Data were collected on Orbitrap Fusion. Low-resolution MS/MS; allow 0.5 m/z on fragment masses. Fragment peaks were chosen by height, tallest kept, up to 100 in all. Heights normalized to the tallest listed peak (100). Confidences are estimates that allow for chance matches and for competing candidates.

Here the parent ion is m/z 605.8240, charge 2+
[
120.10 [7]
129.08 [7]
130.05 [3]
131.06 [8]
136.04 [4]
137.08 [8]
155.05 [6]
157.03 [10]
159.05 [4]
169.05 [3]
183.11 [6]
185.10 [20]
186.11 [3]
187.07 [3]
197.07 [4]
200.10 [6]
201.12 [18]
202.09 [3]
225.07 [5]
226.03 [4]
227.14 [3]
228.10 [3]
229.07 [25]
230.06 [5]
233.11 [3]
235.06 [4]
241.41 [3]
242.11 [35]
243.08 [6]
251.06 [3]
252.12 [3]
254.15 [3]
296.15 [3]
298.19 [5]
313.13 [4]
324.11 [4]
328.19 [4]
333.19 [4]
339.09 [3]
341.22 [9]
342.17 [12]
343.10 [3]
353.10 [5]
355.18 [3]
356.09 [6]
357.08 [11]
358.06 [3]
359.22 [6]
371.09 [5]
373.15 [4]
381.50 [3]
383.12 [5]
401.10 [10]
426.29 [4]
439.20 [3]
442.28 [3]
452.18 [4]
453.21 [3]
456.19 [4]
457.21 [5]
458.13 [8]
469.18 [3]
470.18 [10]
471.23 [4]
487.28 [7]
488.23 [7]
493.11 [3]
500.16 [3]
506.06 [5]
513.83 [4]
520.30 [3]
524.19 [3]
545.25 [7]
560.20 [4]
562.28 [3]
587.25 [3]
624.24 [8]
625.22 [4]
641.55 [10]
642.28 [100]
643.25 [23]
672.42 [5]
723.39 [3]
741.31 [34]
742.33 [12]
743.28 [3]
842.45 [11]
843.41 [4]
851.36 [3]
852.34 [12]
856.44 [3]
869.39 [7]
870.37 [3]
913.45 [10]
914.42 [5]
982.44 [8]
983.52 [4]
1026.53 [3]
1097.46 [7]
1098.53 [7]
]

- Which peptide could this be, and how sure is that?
  IDLQVPSSESK(+8.01)
Reliability: 99%

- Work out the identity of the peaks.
  - y6, 642.28
- y2, 242.11
- y7, 741.31
- b2, 229.07
- y6 M+1, 643.25
- a2, 201.12
- y7 M+1, 742.33
- y8-NH3, 852.34
- b3, 342.17
- b4, 470.18
- y4, 458.13
- y1-H2O, 137.08
- y6-H2O, 624.24
- y9, 982.44
- y8, 869.39
- y10, 1097.46
- y5, 545.25
- y1, 155.05
- y3-H2O, 353.10
- y2-NH3, 225.07
- b3-H2O, 324.11
- y9 M+1, 983.52
- b4-H2O, 452.18
- b4 M+1, 471.23
- y8 M+1, 870.37
- a4, 442.28
- y7-H2O, 723.39
- y8-H2O, 851.36

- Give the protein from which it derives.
  RNA polymerase-associated protein RTF1 homolog (RTF1, Q92541), residues 668 to 678.